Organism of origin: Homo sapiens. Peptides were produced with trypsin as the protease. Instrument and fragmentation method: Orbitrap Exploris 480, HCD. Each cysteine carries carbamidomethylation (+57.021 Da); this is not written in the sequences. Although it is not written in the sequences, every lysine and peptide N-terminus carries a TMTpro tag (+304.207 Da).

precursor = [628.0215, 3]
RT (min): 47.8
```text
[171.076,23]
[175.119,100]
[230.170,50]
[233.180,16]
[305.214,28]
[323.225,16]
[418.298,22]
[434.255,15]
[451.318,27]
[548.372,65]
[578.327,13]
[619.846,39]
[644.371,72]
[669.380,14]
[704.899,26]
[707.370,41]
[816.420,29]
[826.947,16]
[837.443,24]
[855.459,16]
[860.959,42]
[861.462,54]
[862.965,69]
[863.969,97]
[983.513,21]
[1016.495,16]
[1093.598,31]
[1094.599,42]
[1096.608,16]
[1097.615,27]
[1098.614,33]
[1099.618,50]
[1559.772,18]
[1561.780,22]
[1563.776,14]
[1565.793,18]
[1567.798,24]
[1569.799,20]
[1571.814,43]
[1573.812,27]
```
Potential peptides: {"EKAEGDVAALN(deam)R": 0.98}
Modifications: deamidation on N11; Calculated monoisotopic mass: 1881.0453 Da; Error: -1.4 ppm; Share of listed intensity explained: 25%; Bonds covered: 7 of 11; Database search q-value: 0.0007; Organism: Homo sapiens; Measured neutral mass: 1881.043 Da
Peak identities: 175.12 y1, 305.21 cleaved tag, 434.26 b1, 619.85 b6^2, 644.37 y6, 669.38 b7^2, 704.90 b8^2, 816.42 y8, 1016.50 y10